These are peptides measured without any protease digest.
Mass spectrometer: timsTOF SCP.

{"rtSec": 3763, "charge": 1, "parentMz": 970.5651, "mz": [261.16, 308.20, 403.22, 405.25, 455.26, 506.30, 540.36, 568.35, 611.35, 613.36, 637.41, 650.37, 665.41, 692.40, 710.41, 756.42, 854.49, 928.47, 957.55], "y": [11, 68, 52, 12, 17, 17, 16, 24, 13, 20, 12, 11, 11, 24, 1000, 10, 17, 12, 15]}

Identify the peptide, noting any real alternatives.
FLPPLPTSV
Probability: 0.98
Alternative assignments: nothing close

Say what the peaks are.
y(4) (403.22), y(6) (613.36), y(7) (710.41), b(2) (261.16), b(5) (568.35), b(6) (665.41), y(7)-H2O (692.40), a(5) (540.36), a(6) (637.41), int. LPP (308.20), int. PPLP (405.25), int. PPLPT (506.30)

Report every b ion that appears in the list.
b2, b5 and b6.